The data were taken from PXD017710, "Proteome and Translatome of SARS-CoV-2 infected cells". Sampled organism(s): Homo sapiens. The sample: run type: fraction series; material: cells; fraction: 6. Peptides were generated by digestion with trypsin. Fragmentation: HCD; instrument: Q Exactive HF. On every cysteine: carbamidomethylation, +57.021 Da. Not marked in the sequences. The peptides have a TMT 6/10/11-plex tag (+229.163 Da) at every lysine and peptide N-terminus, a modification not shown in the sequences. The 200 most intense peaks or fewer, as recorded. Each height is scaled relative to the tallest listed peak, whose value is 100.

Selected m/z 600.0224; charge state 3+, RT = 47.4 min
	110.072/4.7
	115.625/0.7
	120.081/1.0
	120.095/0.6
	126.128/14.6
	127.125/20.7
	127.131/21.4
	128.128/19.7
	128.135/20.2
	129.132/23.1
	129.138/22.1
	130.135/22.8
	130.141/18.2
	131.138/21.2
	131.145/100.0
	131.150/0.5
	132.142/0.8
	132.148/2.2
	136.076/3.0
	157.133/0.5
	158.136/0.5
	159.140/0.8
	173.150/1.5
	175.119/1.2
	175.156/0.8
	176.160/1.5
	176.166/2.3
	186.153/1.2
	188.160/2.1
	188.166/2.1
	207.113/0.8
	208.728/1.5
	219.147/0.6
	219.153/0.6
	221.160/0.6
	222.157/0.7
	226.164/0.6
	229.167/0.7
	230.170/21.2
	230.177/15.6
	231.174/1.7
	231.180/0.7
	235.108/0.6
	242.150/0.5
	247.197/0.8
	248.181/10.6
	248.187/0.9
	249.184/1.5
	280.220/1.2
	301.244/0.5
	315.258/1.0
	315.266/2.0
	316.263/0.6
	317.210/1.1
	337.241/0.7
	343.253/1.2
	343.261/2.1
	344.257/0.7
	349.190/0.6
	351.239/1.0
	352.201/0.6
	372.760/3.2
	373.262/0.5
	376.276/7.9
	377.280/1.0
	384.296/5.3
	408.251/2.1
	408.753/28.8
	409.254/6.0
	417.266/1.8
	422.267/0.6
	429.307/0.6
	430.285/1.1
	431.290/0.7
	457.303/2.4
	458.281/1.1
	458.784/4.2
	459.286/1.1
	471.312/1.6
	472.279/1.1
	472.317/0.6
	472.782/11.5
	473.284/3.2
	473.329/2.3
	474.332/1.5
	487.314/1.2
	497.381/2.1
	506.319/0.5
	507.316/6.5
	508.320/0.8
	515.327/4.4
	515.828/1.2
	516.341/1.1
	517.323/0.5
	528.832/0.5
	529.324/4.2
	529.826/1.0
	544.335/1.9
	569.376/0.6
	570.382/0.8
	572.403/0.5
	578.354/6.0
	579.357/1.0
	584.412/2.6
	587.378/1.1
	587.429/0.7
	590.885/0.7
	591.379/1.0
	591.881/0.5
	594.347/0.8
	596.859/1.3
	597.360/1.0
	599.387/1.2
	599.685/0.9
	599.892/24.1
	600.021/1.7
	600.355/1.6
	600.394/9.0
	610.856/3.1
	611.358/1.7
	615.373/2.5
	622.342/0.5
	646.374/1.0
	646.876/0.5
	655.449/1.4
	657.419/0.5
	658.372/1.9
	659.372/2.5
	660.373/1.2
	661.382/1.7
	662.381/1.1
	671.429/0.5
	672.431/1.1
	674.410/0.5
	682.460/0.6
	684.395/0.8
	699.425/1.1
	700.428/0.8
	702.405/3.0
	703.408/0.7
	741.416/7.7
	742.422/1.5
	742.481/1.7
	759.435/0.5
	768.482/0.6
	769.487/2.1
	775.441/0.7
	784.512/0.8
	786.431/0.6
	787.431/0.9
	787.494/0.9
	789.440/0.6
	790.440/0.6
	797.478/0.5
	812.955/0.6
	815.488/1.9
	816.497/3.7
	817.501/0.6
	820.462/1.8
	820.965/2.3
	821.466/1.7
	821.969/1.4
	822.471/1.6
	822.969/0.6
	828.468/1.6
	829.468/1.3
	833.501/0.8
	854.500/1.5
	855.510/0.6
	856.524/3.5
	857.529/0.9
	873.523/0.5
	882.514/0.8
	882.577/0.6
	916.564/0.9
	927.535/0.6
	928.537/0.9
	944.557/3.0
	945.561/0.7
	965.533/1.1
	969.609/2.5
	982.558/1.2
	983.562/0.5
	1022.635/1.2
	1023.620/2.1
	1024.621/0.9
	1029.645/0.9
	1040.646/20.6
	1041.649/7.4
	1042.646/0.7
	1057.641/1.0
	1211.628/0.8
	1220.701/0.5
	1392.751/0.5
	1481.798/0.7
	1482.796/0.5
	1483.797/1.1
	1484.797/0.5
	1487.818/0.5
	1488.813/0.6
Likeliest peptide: KNDQIYAMK
Confidence: very strong, 99%
Modifications: only the fixed ones
Elemental formula: C72[13C]12H139N16[15N]3O21S
Calculated mass: 1797.0427 Da
Precursor mass error: +1.5 ppm
Share of listed intensity explained: 64%
Cleavages seen: 8 of 8
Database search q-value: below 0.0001
Neutral mass: 1797.045 Da
Fragment matches: 126.128: reporter ion; 127.125: reporter ion; 127.131: reporter ion; 128.128: reporter ion; 128.135: reporter ion; 129.132: reporter ion; 129.138: reporter ion; 130.135: reporter ion; 130.141: reporter ion; 131.138: reporter ion; 131.145: reporter ion; 131.150: reporter ion; 132.142: reporter ion 13C; 132.148: reporter ion 13C; 136.076: imm(Y); 230.170: intact tag; 231.174: intact tag 13C; 351.239: b2^2; 376.276: y1; 377.280: y1 13C; 408.753: b3^2; 409.254: b3^2 13C; 472.782: b4^2; 473.284: b4^2 13C; 507.316: y2; 508.320: y2 13C; 529.324: b5^2; 529.826: b5^2 13C; 578.354: y3; 579.357: y3 13C; 587.429: b1; 594.347: precursor-NH3^3; 600.021: precursor^3; 600.355: precursor^3 13C; 610.856: b6^2; 611.358: b6^2 13C; 646.374: b7^2; 646.876: b7^2 13C; 741.416: y4; 742.422: y4 13C; 816.497: b3; 817.501: b3 13C; 854.500: y5; 855.510: y5 13C; 916.564: a4; 927.535: b4-NH3; 944.557: b4; 945.561: b4 13C; 965.533: y6-NH3; 982.558: y6; 983.562: y6 13C; 1029.645: a5; 1057.641: b5; 1211.628: y8; 1220.701: b6